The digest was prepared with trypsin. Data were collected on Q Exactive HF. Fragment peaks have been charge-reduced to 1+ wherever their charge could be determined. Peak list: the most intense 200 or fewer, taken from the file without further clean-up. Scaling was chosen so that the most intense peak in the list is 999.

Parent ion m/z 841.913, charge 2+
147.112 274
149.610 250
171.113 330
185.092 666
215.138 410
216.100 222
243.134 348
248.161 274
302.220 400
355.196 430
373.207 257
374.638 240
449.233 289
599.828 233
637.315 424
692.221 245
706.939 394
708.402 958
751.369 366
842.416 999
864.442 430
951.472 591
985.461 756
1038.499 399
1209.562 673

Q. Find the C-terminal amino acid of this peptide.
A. Lysine (K).

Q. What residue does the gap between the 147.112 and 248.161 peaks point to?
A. For a gap of 101.049, the match is threonine (T), with residue mass 101.048.

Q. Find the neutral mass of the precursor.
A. Taking the proton mass 1.00728 off the m/z and then multiplying by 2 gives 1681.811 Da.

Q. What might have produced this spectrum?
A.
1. GLTTTGNSSLNSTSNTK (0.99)

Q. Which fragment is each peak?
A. 1209.56 (y12) | 951.47 (y9) | 355.20 (b4-H2O) | 864.44 (y8) | 637.32 (y6) | 215.14 (internal-LT) | 1038.50 (y10) | 751.37 (y7) | 171.11 (b2) | 449.23 (y4) | 147.11 (y1) | 248.16 (y2) | 373.21 (b4)

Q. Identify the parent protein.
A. Zinc finger RNA-binding protein (ZFR, Q96KR1), residues 468 to 484.

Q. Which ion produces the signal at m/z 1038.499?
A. The ion at m/z 1038.499 is y10, corresponding to the last 10 residues (SSLNSTSNTK), charge 1+.

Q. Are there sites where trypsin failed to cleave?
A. None present.